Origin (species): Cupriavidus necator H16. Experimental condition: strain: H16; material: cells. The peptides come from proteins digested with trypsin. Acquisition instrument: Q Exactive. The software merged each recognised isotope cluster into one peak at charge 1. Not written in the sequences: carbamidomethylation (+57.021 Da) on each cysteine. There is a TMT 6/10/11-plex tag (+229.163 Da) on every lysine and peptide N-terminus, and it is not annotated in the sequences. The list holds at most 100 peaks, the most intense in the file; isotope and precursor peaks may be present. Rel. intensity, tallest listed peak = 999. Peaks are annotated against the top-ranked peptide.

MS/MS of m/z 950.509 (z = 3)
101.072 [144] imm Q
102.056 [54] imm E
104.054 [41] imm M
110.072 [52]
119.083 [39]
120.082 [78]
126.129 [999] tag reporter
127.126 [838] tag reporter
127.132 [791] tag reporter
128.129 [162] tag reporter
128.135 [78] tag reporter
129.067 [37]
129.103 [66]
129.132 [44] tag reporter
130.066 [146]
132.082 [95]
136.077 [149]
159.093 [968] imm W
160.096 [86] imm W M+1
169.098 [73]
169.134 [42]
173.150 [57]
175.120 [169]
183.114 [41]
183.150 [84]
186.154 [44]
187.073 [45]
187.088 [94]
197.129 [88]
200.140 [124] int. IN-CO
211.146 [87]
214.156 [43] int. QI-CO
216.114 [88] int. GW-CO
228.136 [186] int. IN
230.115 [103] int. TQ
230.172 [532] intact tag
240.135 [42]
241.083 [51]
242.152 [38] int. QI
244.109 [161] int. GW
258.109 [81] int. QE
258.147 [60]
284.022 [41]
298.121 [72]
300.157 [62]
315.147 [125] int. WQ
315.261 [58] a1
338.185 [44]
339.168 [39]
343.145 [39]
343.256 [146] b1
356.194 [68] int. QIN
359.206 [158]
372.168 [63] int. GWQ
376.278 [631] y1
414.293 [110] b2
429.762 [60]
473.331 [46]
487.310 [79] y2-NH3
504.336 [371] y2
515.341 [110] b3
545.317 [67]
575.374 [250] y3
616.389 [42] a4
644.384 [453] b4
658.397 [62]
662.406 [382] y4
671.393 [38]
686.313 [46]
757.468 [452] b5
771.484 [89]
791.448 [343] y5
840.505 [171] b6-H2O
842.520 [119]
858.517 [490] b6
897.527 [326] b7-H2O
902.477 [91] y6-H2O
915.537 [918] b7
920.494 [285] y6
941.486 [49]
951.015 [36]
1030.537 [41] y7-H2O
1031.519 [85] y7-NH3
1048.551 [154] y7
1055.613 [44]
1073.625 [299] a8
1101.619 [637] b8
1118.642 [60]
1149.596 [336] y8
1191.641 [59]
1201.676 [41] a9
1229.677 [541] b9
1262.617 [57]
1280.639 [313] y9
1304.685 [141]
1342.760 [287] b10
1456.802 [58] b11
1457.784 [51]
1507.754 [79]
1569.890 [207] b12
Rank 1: LATELTGWQINIMTQEESAQK
ID confidence: very strong
Modified residues: only the fixed ones
Formula: C119[13C]8H207N29[15N]2O40S
Matched intensity: 82%
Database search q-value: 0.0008
Source protein: Transcription termination/antitermination protein NusA (nusA, Q0K9B8)
Protein positions: 329-349
Observed mass: 2848.505 Da